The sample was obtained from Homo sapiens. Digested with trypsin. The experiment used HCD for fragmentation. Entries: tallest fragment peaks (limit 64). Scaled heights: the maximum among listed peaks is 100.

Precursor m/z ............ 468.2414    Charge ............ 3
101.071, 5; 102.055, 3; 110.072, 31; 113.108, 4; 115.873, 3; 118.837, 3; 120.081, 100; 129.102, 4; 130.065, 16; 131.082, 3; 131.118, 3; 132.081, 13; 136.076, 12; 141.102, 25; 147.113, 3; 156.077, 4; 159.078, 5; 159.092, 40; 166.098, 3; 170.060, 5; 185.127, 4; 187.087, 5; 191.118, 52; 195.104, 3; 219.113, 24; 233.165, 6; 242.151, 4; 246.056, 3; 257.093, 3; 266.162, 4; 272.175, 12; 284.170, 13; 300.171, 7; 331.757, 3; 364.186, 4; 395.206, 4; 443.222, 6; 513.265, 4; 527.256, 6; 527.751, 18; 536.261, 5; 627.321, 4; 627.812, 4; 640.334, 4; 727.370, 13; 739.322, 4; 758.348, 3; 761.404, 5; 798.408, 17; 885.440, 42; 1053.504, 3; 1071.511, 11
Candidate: AFIWSASLNEHK - 0.99
Mods: none | Calculated monoisotopic mass: 1401.7041 Da | Precursor error: -1.2 ppm | Cleavages seen: 9 of 11 | Protein: Zinc finger protein 595 (ZNF595, Q8IYB9) | Position in protein: 488-499 | Measured neutral mass: 1401.702 Da | Residues whose order the peaks leave open: A1-F2, N9-E10
What each peak is:
* 102.055 = E immonium
* 110.072 = H immonium
* 120.081 = F immonium
* 129.102 = y1-H2O
* 147.113 = y1
* 159.092 = W immonium
* 191.118 = a2
* 219.113 = b2
* 266.162 = y2-H2O
* 272.175 = IW-CO internal
* 284.170 = y2
* 300.171 = IW internal
* 364.186 = y6^2
* 395.206 = y3-H2O
* 443.222 = y8^2
* 527.256 = y4
* 527.751 = y9-NH3^2
* 536.261 = y9^2
* 640.334 = y5
* 727.370 = y6
* 798.408 = y7
* 885.440 = y8
* 1053.504 = y9-H2O
* 1071.511 = y9